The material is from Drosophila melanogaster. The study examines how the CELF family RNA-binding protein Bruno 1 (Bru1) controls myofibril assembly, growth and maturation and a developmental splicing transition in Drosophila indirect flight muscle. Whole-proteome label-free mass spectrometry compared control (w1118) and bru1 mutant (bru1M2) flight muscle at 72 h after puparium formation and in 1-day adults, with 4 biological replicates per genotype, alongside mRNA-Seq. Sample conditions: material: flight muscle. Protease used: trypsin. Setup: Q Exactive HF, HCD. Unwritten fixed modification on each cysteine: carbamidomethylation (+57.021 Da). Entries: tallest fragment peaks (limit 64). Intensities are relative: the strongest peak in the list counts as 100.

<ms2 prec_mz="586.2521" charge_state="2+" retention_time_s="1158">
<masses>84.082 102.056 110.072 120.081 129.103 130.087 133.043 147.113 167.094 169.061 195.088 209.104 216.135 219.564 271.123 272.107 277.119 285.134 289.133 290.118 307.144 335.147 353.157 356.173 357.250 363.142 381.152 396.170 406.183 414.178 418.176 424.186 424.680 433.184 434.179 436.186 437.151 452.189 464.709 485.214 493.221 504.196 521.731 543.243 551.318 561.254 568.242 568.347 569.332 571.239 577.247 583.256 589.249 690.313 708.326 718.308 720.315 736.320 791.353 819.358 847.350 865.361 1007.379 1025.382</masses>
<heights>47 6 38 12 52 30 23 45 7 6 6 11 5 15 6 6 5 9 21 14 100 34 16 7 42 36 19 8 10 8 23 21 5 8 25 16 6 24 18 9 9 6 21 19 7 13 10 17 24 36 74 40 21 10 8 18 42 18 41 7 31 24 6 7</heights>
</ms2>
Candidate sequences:
1) EGGHAHFECK (prob. 99%)
Calculated monoisotopic mass: 1170.4876 Da | Intensity explained: 82% | Source protein: Titin (sls, Q9I7U4) | Position in protein: 1438-1447 | Protein's organism: Drosophila melanogaster | Neutral mass: 1170.490 Da | Order not shown by the fragments: none
Interpreted peaks: 307.144: y2, 577.247: prec-H2O²⁺, 129.103: y1-H2O, 84.082: imm(K-NH3), 147.113: y1, 720.315: y5, 791.353: y6, 583.256: y4, 110.072: imm(H), 363.142: b4-H2O, 571.239: b6-H2O, 847.350: b8-H2O, 130.087: y1-NH3, 434.179: b5-H2O, 452.189: b5, 865.361: b8, 418.176: y3-H2O, 133.043: imm(C(cam)), 589.249: b6, 521.731: y9²⁺, 289.133: y2-H2O, 381.152: b4, 736.320: b7, 718.308: b7-H2O, 464.709: y7²⁺, 436.186: y3, 353.157: a4, 290.118: y2-NH3, 561.254: a6, 120.081: imm(F), 209.104: internal-HA, 485.214: internal-AHFE, 493.221: y8²⁺, 285.134: internal-HF, 708.326: a7, 396.170: internal-HFE-H2O, 433.184: b8²⁺, 414.178: internal-HFE, 167.094: internal-GH-CO, 356.173: internal-AHF, 1025.382: b9, 504.196: b9-H2O²⁺, 1007.379: b9-H2O, 102.056: a1, 437.151: internal-FEC, 169.061: b2-H2O, 195.088: internal-GH, 277.119: internal-FE